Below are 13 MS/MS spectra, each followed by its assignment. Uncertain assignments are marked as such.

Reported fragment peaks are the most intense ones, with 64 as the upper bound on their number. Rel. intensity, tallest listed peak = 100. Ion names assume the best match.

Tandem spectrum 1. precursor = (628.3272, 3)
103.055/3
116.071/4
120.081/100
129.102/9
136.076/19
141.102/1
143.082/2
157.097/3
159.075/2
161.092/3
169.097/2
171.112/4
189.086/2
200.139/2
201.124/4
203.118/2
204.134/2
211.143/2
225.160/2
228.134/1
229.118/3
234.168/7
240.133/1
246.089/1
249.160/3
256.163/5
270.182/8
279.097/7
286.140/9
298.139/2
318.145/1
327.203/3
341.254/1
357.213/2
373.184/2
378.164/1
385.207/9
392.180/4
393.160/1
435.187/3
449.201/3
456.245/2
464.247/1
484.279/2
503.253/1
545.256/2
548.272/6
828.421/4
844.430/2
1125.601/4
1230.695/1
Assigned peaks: 120.081 is immonium F, 129.102 is y1-H2O, 161.092 is a2, 545.256 is y5, 189.086 is b2, 204.134 is y2, 159.075 is TG internal, 200.139 is NI-CO internal, 318.145 is b3-H2O, 246.089 is MN internal, 393.160 is FMN internal, 228.134 is NI internal
Sequence: STFMNIITGKLEPDEGK picked at isotope +3
Conf.: 0.35
Competing matches: another sequence or form [0.65]

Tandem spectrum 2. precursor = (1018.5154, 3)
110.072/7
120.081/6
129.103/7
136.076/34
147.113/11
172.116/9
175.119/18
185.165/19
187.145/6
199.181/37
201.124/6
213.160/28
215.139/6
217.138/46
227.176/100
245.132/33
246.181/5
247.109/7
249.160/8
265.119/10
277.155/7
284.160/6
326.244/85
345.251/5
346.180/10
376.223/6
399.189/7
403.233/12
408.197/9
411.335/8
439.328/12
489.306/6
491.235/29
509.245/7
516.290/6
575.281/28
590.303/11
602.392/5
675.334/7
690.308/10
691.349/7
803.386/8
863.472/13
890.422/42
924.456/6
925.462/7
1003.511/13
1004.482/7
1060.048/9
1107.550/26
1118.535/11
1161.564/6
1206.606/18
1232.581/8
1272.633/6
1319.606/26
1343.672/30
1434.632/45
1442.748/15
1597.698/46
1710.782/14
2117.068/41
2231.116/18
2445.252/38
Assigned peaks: 217.138 is a2, 2117.068 is y19, 2445.252 is y22, 136.076 is immonium Y, 245.132 is b2, 1343.672 is y12, 491.235 is b4-H2O, 1107.550 is y10, 2231.116 is y20, 175.119 is y1, 1206.606 is y11, 1442.748 is y13, 863.472 is y8, 590.303 is b5-H2O, 408.197 is b3, 675.334 is PSVDYI internal, 691.349 is b6-H2O, 399.189 is PSVD internal, 110.072 is immonium H, 509.245 is b4, 376.223 is YIV internal, 516.290 is y5, 120.081 is immonium F, 284.160 is PSV internal
Sequence: MIYTVTLNPSVDYIVHVEDFTVGGLNR picked at isotope +1
Conf.: 0.75
Competing matches: MIYTVTLN[+0.9840]PSVDYIVHVEDFTVGGLNR [0.15]

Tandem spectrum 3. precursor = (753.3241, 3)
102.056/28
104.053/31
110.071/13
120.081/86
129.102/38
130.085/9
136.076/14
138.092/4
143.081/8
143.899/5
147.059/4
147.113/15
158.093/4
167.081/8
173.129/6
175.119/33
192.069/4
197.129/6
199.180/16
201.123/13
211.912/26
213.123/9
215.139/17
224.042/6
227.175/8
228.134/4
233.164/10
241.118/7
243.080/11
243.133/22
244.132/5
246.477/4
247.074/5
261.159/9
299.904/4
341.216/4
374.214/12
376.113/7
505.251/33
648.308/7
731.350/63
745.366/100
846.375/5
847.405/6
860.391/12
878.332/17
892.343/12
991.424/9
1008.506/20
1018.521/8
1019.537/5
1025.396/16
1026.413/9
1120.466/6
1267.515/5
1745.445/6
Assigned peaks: 745.366 is y6, 120.081 is immonium F, 175.119 is y1, 505.251 is y4, 104.053 is immonium M, 102.056 is immonium E, 243.133 is LE internal, 215.139 is LE-CO internal, 878.332 is b7, 1025.396 is b8, 860.391 is y7, 374.214 is y3, 233.164 is FL-CO internal, 213.123 is PE[+14.0157]-CO internal, 261.159 is FL internal, 991.424 is y8, 648.308 is y5, 241.118 is PE[+14.0157] internal, 376.113 is MDE internal, 1120.466 is y9, 247.074 is MD internal, 1267.515 is b10, 158.093 is y1-NH3
Sequence: KMDENMEFLEMDPE[+14.0157]MAQR
Conf.: 0.85
Competing matches: another sequence or form [0.15]
Chemical formula: C93H148N24O33S4 | Calculated mass: 2256.9523 Da | Error: -0.8 ppm | Residues whose order the peaks leave open: K1-E7, A16-Q17

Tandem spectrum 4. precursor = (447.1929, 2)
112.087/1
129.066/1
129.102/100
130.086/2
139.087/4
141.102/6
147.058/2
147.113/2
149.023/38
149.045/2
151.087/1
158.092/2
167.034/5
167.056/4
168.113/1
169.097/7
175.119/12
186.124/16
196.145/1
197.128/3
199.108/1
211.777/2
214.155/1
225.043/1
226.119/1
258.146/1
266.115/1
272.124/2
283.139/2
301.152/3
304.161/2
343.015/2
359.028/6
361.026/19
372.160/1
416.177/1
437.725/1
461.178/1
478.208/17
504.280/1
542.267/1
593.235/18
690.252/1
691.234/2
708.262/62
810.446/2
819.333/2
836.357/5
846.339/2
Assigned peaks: 708.262 is y5, 593.235 is y4, 478.208 is y3, 186.124 is b2, 175.119 is y1, 169.097 is b2-NH3, 836.357 is y6, 301.152 is b3, 283.139 is b3-H2O, 304.161 is y2, 158.092 is y1-NH3, 691.234 is y5-NH3, 819.333 is y6-NH3, 416.177 is b4, 690.252 is y5-H2O, 112.087 is immonium R-NH3, 461.178 is y3-NH3, 168.113 is b2-H2O
Sequence: GKDDC[+71.0371]ER
Conf.: 0.90
Competing matches: n/a

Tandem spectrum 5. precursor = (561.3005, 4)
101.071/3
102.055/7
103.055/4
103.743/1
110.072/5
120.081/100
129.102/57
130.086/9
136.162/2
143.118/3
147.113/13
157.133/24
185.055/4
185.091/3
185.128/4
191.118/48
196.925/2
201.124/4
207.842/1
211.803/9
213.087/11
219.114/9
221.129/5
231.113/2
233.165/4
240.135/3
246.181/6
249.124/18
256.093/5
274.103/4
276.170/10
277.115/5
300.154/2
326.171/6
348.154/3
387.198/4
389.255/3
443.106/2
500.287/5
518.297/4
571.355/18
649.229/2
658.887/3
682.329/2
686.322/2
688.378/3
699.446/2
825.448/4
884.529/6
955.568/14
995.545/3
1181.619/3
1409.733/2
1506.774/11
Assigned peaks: 120.081 is immonium F, 129.102 is y1-H2O, 191.118 is a2, 147.113 is y1, 213.087 is PD internal, 1506.774 is y14, 276.170 is FK internal, 219.114 is b2, 130.086 is y1-NH3, 102.055 is immonium E, 326.171 is LPD internal, 246.181 is y2, 110.072 is immonium H, 518.297 is EFKL internal, 825.448 is y7, 995.545 is y9, 1181.619 is y11, 389.255 is FKL internal, 185.091 is PD-CO internal, 688.378 is y6, 348.154 is b3, 300.154 is IGE internal, 1409.733 is y13
Sequence: AFEFKLPDIGEGIHE[+14.0157]GEIVK
Conf.: 0.45
Competing matches: AFEFKLPDIGEGIHEGE[+14.0157]IVK [0.45]; another sequence or form [0.10]

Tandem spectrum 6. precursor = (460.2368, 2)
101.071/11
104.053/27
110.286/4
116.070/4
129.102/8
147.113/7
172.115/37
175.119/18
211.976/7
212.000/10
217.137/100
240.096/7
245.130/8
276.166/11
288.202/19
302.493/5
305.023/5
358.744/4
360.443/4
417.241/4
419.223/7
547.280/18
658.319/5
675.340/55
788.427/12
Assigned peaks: 217.137 is a2, 675.340 is y5, 104.053 is immonium M, 175.119 is y1, 547.280 is y4, 788.427 is y6, 276.166 is y2, 101.071 is immonium Q, 245.130 is b2, 419.223 is y3, 658.319 is y5-NH3
Sequence: MIQQE[+14.0157]TR
Conf.: 0.90
Competing matches: n/a
Chemical formula: C37H66N12O13S | Calculated mass: 918.4593 Da | Error: -0.3 ppm | Residues whose order the peaks leave open: none

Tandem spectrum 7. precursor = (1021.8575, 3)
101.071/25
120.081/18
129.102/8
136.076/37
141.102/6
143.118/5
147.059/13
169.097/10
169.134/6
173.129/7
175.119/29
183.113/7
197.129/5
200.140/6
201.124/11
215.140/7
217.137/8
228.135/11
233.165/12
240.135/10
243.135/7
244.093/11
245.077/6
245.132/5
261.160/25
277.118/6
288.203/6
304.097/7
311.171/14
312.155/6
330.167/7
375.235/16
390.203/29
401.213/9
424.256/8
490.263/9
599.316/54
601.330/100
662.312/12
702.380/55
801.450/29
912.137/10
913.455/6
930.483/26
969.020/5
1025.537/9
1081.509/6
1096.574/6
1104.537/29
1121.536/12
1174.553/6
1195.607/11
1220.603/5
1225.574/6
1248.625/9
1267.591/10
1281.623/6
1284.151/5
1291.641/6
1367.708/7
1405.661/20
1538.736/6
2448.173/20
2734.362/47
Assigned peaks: 175.119 is y1, 101.071 is immonium Q, 375.235 is y3, 311.171 is b3-H2O, 662.312 is y6, 201.124 is b2, 1248.625 is y23++, 1025.537 is y9, 490.263 is y4, 183.113 is b2-H2O, 173.129 is a2, 1096.574 is y10, 312.155 is b3-NH3, 969.020 is y18++, 1284.151 is y24++
Sequence: ISQPAASEN[+0.9840]EVGIDLTLEVALHLGDDTVR
Conf.: 0.75
Competing matches: ISQPAASENEVGIDLTLEVALHLGDDTVR picked at isotope +1 [0.10]; another sequence or form [0.15]

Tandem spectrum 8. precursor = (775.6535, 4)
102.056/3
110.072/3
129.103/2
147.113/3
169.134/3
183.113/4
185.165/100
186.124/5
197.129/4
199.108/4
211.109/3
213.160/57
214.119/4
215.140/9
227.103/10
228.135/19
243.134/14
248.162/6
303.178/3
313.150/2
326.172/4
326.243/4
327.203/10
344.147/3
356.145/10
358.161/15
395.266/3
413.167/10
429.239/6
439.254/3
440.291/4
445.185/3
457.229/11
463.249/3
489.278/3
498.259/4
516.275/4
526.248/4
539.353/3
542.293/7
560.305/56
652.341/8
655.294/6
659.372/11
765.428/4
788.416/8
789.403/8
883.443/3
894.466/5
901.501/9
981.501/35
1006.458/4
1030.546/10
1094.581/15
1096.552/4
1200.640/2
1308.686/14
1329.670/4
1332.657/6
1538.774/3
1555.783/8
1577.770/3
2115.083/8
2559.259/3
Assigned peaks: 185.165 is a2, 213.160 is b2, 560.305 is y5, 228.135 is LN internal, 243.134 is IE internal, 659.372 is y6, 1030.546 is y9, 227.103 is PE internal, 327.203 is VLN internal, 356.145 is PEE internal, 413.167 is PEEG internal, 901.501 is y8, 215.140 is IE-CO internal, 788.416 is y7, 1555.783 is y14, 542.293 is y5-H2O, 655.294 is PEEGIE internal, 1332.657 is b12, 248.162 is y2, 186.124 is NV-CO internal, 526.248 is PEEGI internal, 199.108 is PE-CO internal, 326.243 is b3, 1329.670 is y12, 214.119 is NV internal, 440.291 is b4, 197.129 is PV internal, 326.172 is VPE internal, 110.072 is immonium H, 147.113 is y1, 539.353 is b5, 439.254 is IVPE internal, 169.134 is PV-CO internal, 445.185 is GYSH internal, 102.056 is immonium E, 1538.774 is y14-NH3, 463.249 is y4, 1200.640 is y11, 313.150 is PSQ internal, 129.103 is y1-H2O
Sequence: LVLNVGYSHPVEIVPEEGIEIEVPSQTK with an aluminium ion in place of three protons (+23.958 Da); the site is not settled
Conf.: 0.90
Competing matches: n/a

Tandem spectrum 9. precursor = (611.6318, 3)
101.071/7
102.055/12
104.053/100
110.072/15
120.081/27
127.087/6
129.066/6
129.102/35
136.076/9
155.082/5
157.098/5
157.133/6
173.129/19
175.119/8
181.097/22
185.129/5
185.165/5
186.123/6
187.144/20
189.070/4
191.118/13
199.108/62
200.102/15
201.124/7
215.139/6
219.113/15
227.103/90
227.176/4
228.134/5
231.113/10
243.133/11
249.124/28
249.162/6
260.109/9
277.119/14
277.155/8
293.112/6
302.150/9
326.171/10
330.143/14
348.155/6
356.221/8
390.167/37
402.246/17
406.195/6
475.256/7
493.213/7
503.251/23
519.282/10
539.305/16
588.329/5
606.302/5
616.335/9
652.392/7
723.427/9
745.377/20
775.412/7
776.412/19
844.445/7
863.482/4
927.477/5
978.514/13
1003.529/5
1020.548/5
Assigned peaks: 104.053 is immonium M, 249.124 is a2, 120.081 is immonium F, 402.246 is y4, 539.305 is y5, 110.072 is immonium H, 200.102 is GAA internal, 330.143 is b3-H2O, 277.119 is b2, 978.514 is y10-CH4SO, 102.055 is a1, 260.109 is AMG internal, 723.427 is y7, 175.119 is y1, 652.392 is y6, 348.155 is b3, 228.134 is GGL internal, 927.477 is y9, 863.482 is y9-CH4SO
Sequence: EFAMGAALN[+0.9840]GM[+15.9949]ALHGGLR
Conf.: 0.70
Competing matches: EFAM[+15.9949]GAALN[+0.9840]GMALHGGLR [0.05]; another sequence or form [0.25]

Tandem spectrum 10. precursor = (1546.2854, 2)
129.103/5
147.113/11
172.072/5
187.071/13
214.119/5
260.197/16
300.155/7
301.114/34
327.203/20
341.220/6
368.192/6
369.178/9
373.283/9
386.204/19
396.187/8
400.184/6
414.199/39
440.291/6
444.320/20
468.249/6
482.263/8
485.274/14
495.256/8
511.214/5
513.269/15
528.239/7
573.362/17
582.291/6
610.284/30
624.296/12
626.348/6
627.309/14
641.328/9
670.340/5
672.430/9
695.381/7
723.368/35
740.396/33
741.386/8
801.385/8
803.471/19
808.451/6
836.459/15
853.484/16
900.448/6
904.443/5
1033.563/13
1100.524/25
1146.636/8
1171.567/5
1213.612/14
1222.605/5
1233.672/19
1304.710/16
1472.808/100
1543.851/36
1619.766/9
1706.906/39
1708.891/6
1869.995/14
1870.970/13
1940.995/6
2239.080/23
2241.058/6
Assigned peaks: 1472.808 is y14, 414.199 is b5, 1706.906 is y16, 1543.851 is y15, 723.368 is b8-NH3, 301.114 is b4, 740.396 is b8, 610.284 is b7-NH3, 2239.080 is y22, 327.203 is IVN internal, 444.320 is y4, 803.471 is y7, 386.204 is a5, 1233.672 is y11, 573.362 is y5, 853.484 is b9, 1304.710 is y12, 260.197 is y2, 836.459 is b9-NH3, 513.269 is b6, 1869.995 is y17, 485.274 is a6, 627.309 is b7, 187.071 is GE internal, 1033.563 is y9, 147.113 is y1, 1619.766 is b17, 373.283 is y3, 672.430 is y6, 1146.636 is y10, 495.256 is b6-H2O, 396.187 is b5-H2O, 300.155 is GEI internal, 341.220 is NLL internal, 1940.995 is y18, 1222.605 is b14, 172.072 is b3, 129.103 is y1-H2O, 214.119 is VN internal
Sequence: GGGEIVNLLGN[-17.0265]GSAYYAPAASLTEMVEAILK
Conf.: 0.70
Competing matches: another sequence or form [0.30]

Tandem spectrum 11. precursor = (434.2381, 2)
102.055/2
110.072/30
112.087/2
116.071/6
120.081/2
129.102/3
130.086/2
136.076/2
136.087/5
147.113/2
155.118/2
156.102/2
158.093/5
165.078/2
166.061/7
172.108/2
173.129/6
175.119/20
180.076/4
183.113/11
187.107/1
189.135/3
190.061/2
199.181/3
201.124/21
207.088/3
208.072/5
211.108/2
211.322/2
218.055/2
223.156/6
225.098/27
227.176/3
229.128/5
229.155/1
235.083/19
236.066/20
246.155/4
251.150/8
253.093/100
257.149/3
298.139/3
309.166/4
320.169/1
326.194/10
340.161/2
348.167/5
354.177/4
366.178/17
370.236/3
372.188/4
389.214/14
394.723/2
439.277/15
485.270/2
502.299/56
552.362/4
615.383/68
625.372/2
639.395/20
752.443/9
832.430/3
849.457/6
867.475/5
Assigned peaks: 253.093 is b2, 615.383 is y5, 502.299 is y4, 110.072 is immonium H, 225.098 is a2, 175.119 is y1, 235.083 is b2-H2O, 366.178 is b3, 389.214 is y3, 752.443 is y6, 251.150 is HL internal, 223.156 is HL-CO internal, 229.128 is y2-NH3, 348.167 is b3-H2O, 867.475 is precursor, 158.093 is y1-NH3, 372.188 is y3-NH3, 246.155 is y2, 257.149 is IE[+14.0157] internal, 370.236 is LIE[+14.0157] internal, 227.176 is LI internal, 199.181 is LI-CO internal, 112.087 is immonium R-NH3, 485.270 is y4-NH3, 229.155 is IE[+14.0157]-CO internal
Sequence: DHLIE[+14.0157]AR
Conf.: 0.90
Competing matches: n/a
Chemical formula: C37H62N12O12 | Calculated mass: 866.4610 Da | Error: +0.7 ppm | Residues whose order the peaks leave open: none

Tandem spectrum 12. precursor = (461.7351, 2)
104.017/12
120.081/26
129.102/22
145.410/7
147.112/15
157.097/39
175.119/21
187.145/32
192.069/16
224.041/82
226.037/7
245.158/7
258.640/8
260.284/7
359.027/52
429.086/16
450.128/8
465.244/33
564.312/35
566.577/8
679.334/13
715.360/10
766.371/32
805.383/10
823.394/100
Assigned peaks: 823.394 is y7, 157.097 is b2, 564.312 is y4, 465.244 is y3, 766.371 is y6, 120.081 is immonium F, 129.102 is a2, 175.119 is y1, 679.334 is y5, 805.383 is y7-H2O
Sequence: VGSDVFE[+14.0157]R
Conf.: 0.90
Competing matches: n/a
Chemical formula: C40H63N11O14 | Calculated mass: 921.4556 Da | Error: +0.1 ppm | Residues whose order the peaks leave open: F6-E7

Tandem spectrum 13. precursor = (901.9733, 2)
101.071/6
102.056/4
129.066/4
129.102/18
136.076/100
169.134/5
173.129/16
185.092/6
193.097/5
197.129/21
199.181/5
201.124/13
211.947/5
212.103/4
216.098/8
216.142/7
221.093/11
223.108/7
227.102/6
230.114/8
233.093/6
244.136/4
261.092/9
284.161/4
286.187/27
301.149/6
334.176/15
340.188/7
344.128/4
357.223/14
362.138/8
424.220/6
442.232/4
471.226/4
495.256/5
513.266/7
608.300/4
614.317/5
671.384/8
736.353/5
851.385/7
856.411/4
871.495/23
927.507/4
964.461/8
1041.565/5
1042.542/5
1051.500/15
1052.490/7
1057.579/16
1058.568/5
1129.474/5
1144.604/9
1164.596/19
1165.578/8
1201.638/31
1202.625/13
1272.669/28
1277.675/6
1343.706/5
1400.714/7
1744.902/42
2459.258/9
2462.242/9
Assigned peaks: 1201.638 is y11, 1272.669 is y12, 286.187 is y2, 871.495 is y8, 1057.579 is y9, 173.129 is a2, 357.223 is y3, 201.124 is b2, 1144.604 is y10, 230.114 is TGA internal, 671.384 is y6, 216.098 is AGS internal, 1400.714 is y14, 513.266 is b6-H2O, 301.149 is TGAA internal, 1343.706 is y13, 212.103 is TGA-H2O internal, 442.232 is b5-H2O, 284.161 is b3-H2O
Sequence: SITTGAAGSWSLSNLAPR[+14.0157]
Conf.: 0.90
Competing matches: n/a
Chemical formula: C78H127N23O26 | Calculated mass: 1801.9323 Da | Error: -0.1 ppm | Residues whose order the peaks leave open: S1-I2, S11-L12, S13-L15, P17-R18

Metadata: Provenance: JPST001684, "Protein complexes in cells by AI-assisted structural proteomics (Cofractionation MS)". Sample source (organism): Bacillus subtilis subsp. subtilis str. 168. The enzyme used for digestion was trypsin. MS/MS acquired on Q Exactive.